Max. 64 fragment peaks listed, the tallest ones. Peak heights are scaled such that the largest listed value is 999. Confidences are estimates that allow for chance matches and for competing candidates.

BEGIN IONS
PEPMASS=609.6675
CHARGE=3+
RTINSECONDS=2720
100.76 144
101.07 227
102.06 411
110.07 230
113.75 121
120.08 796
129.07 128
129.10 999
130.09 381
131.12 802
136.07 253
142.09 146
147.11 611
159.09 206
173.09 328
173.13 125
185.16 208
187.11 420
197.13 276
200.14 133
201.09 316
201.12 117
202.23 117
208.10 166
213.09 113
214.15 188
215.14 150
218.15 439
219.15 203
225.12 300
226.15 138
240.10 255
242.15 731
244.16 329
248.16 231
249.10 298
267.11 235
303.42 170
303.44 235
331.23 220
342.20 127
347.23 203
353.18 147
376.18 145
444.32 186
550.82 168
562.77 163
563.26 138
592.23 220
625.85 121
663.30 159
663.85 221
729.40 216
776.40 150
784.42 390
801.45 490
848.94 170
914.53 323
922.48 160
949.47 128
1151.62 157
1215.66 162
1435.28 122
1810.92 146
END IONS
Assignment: LQQLEDK(+58.01)LNNELLAK
How sure: 0.75
Alternative assignments: another sequence or form (confidence 0.25)
Explained peaks:
- 147.11: y1+
- 218.15: y2+
- 331.23: y3+
- 444.32: y4+
- 801.45: y7+
- 914.53: y8+
- 550.82: y9++
- 1215.66: y10+
- 729.40: y12++
- 242.15: b2+
- 129.10: y1-H2O+
- 130.09: y1-NH3+
- 200.14: y2-H2O+
- 201.12: y2-NH3+
- 784.42: y7-NH3+
- 663.85: y11-H2O++
- 848.94: y14-NH3++
- 225.12: b2-NH3+
- 353.18: b3-NH3+
- 214.15: a2+
- 101.07: imm Q
- 102.06: imm E

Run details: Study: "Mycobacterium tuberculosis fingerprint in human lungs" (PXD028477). The study's record names Homo sapiens and Mycobacterium tuberculosis H37Rv. Cleavage enzyme: trypsin. MS/MS acquired on Q Exactive HF-X.